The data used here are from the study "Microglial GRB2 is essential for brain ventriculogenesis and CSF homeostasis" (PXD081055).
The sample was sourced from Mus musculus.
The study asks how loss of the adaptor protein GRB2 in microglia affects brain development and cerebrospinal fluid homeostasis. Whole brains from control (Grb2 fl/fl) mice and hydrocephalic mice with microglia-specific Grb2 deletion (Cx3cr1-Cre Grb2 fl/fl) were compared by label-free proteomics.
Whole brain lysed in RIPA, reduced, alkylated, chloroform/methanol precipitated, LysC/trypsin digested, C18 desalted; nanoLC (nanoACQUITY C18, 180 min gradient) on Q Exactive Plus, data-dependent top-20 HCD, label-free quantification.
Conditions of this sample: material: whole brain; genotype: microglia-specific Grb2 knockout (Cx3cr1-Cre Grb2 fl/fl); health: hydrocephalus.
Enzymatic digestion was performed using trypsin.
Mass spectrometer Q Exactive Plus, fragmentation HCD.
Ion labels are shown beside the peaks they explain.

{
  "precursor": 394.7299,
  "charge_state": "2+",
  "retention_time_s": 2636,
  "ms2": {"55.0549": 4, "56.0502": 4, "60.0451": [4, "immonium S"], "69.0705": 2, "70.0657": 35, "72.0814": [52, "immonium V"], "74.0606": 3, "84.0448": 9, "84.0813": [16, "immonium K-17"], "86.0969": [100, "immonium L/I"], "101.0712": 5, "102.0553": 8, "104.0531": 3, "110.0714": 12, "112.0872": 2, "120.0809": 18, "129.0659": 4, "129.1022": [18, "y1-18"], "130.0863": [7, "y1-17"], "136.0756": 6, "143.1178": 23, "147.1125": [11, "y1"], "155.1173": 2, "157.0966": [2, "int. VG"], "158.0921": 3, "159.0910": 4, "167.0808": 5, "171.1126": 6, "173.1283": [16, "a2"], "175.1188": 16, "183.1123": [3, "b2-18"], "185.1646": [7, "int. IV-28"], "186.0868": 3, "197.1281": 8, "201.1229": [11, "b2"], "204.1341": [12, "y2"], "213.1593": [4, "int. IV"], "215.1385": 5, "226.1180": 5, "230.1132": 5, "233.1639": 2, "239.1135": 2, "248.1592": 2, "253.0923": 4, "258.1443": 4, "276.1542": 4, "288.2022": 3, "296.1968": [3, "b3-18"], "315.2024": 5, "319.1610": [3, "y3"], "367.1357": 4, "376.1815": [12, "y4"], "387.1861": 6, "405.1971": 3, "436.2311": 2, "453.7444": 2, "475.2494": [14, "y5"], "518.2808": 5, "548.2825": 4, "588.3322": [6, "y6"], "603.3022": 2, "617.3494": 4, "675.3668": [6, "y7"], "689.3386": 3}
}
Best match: LSIVGDGK, probability 0.99
Mods: none | Chemical formula: C34H61N9O12 | Precursor error: +1.6 ppm | Matched intensity: 54% | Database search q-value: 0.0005 | Species: Mus musculus | Order not shown by the fragments: none